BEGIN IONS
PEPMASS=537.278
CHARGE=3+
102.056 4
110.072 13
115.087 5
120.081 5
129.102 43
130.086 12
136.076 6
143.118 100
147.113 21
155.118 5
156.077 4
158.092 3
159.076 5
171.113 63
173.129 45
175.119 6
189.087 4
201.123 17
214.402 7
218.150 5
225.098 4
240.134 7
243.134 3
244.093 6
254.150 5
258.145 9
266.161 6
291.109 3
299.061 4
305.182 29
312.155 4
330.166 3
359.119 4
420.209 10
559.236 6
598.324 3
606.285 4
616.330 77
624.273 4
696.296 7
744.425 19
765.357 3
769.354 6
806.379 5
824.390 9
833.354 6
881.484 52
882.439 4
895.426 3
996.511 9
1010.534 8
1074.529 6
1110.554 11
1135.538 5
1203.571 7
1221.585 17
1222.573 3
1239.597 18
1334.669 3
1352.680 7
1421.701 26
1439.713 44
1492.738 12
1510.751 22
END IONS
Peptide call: VASIENN(+0.98)HKPVDSAK (95%)
Modified residues: deamidation on N7
Formula: C68H112N20O25
Calculated mass: 1608.8107 Da
Bonds covered: 13 of 14
Protein: Eukaryotic translation initiation factor 5B (LOC107794762, A0A1S4A859)
Residues: 1295-1309
Measured neutral mass: 1608.812 Da
Residues the ladder does not order: P10-V11
Fragment ions: a2 (143.12); y6 (616.33); b2 (171.11); y8 (881.48); y13 (1439.71); y1-H2O (129.10); y3 (305.18); y13-H2O (1421.70); y14 (1510.75); y1 (147.11); y7 (744.43); y11 (1239.60); y11-H2O (1221.59); y2-NH3 (201.12); imm H (110.07); y14-H2O (1492.74); y1-NH3 (130.09); y10 (1110.55); y4 (420.21); b3 (258.15); y9 (996.51); y12 (1352.68); b3-H2O (240.13); internal HK (266.16); internal EN (244.09); b10-NH3 (1074.53); internal AS (159.08); y2 (218.15); internal PVD (312.16); internal ENN(+0.98) (359.12); imm E (102.06); y11-NH3 (1222.57); y12-H2O (1334.67); internal SIE (330.17); y6-H2O (598.32); internal IE (243.13)

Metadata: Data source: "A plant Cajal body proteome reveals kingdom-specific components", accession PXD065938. This sample is of Nicotiana benthamiana origin. Recorded for this sample: material: leaf; extract: streptavidin-enriched biotinylated proteins; treatment: biotin labelling; method: Q Exactive HF, top7; pooled peak list. Protein cleavage by trypsin. These are deconvoluted peaks, so an ion of higher charge, the precursor included, can appear at its 1+ m/z.